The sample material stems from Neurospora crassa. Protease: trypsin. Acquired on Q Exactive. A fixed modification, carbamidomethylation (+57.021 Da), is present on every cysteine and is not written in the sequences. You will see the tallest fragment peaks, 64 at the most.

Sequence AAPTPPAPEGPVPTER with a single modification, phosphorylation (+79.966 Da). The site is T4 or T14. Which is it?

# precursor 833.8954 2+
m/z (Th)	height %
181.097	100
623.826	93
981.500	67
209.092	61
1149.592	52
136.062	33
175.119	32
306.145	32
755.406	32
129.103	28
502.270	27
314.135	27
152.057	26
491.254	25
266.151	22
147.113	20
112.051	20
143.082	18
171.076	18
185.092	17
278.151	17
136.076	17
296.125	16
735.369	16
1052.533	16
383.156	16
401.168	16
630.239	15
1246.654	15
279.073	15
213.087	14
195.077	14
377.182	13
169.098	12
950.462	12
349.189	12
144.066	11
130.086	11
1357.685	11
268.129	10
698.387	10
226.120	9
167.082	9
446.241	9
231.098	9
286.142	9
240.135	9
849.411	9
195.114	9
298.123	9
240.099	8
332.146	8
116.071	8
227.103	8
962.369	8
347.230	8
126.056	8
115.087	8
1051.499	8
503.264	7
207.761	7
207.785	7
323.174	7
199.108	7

The modification sits at T4, so the peptide is AAPT[Phospho]PPAPEGPVPTER. What is seen for y(12)^2+ at 623.826, y(9) at 981.500 and y(11) at 1149.592 fits T4 and does not fit T14.

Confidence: near certain
Annotated peaks:
a(2) 115.087
b(2) 143.082
y(1) 175.119
b(3) 240.135
int. PPA 266.151
b(4)-H3PO4 323.174
y(9)^2+ 491.254
y(12)^2+ 623.826
y(6) 698.387
y(7) 755.406
y(9) 981.500
y(10) 1052.533
y(11) 1149.592
y(12) 1246.654